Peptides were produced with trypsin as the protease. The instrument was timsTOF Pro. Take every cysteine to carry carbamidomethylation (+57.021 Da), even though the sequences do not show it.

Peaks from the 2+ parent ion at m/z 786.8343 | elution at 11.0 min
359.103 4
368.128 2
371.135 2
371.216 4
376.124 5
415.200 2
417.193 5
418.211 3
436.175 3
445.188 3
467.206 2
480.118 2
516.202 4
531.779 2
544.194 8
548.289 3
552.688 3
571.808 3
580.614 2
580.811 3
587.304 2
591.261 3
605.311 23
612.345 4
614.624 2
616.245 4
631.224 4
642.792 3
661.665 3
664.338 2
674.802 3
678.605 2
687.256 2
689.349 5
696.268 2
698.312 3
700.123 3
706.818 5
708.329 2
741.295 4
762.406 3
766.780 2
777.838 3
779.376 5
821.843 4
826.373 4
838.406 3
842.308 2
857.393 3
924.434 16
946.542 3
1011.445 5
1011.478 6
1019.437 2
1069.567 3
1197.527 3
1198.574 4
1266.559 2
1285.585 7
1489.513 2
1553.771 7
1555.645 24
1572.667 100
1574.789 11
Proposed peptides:
1. CQSWSSMTPHSHK, 99%
Modifications: only the fixed ones; Elemental formula: C65H97N21O21S2; Precursor error: -4.4 ppm; Intensity explained: 52%; Neutral mass: 1571.654 Da
Labelled peaks:
m/z 359.103: b3-NH3
m/z 376.124: b3
m/z 467.206: internal-MTPH
m/z 544.194: b4-H2O
m/z 587.304: y5-H2O
m/z 605.311: y5
m/z 631.224: b5-H2O
m/z 642.792: y11 2+
m/z 689.349: y6-NH3
m/z 698.312: y12-NH3 2+
m/z 706.818: y12 2+
m/z 777.838: precursor-H2O 2+
m/z 924.434: y8
m/z 1011.478: y9
m/z 1197.527: y10
m/z 1266.559: y11-H2O
m/z 1572.667: precursor